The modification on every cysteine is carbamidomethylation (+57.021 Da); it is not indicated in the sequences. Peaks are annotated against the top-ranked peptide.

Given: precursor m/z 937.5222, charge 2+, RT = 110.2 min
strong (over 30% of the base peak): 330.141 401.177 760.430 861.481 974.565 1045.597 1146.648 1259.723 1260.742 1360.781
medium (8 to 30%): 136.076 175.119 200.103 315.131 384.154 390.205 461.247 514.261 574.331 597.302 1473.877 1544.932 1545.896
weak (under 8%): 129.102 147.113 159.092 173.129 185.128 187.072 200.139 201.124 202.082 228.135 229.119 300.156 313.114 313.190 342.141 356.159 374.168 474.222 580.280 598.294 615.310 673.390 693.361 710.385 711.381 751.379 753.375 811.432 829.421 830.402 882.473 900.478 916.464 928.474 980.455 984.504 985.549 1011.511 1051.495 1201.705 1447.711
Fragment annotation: 175.119 = y1 | 390.205 = y3 | 461.247 = y4 | 574.331 = y5 | 760.430 = y7 | 861.481 = y8 | 974.565 = y9 | 1045.597 = y10 | 1146.648 = y11 | 1259.723 = y12 | 1360.781 = y13 | 1473.877 = y14 | 202.082 = b2 | 330.141 = b3 | 401.177 = b4 | 514.261 = b5 | 615.310 = b6 | 900.478 = b9 | 313.114 = b3-NH3 | 384.154 = b4-NH3 | 597.302 = b6-H2O | 710.385 = b7-H2O | 811.432 = b8-H2O | 882.473 = b9-H2O | 185.128 = internal-AL | 200.103 = internal-QA | 313.190 = internal-QAL
Possible peptides:
#1 SNQALTLTALTSVLANTR (99%)
PTMs: none
Error: +1.6 ppm
Cleavages seen: 14 of 17
Precursor neutral mass: 1873.030 Da

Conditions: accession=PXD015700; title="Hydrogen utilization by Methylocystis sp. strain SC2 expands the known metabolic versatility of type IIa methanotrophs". Species of origin: Methylocystis hydrogenophila. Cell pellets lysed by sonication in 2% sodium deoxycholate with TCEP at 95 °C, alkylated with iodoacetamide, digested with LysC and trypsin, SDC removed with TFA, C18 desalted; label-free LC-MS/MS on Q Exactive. Sample conditions: strain: SC2; material: cells. The peptides come from proteins digested with trypsin. Instrument | Q Exactive.